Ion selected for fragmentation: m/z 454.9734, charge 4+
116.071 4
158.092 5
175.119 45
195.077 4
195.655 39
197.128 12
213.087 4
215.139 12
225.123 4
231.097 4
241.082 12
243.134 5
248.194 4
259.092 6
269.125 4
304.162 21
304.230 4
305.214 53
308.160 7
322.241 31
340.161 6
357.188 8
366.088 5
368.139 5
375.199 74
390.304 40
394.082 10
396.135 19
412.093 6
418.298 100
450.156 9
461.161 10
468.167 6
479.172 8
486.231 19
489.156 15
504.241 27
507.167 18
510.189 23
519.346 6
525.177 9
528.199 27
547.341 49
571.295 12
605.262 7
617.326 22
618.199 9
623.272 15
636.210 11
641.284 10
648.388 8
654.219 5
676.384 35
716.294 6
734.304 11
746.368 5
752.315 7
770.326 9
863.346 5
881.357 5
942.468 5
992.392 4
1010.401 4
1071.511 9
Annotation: y1-NH3 (158.092), y1 (175.119), int LE-CO (215.139), int LE-H2O (225.123), int EE-CO (231.097), int EE-H2O (241.082), int LE (243.134), int EE (259.092), y2 (304.162), tag ion (305.214), y3-H2O (357.188), y3 (375.199), a1 (390.304), int EE(al)L (396.135), b1 (418.298), y4-H2O (486.231), y4 (504.241), a2 (519.346), int EE(al)LE (525.177), b2 (547.341), y5 (617.326), y6 (746.368), b5 (942.468), b6 (1071.511)
Leading candidate: (tmtpro)-IEELEEELEAER plus an aluminium ion in place of three protons (+23.958 Da), site not determined
ID confidence: toss-up, 45%
Other candidates: (tmtpro)-IEELEEEIEAER and an aluminium ion in place of three protons (+23.958 Da), position not fixed by the fragments (toss-up, 45%)
I/L variants: identical fragment masses.

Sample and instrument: Source organism: Python bivittatus. Recorded for this sample: material: heart ventricle tissue; mixed: pooled feeding timepoints (TMT multiplex). Digestion of the proteins employed trypsin. Mass spectrometer used: Q Exactive HF-X. Note that fragments of known charge are reported as if singly charged.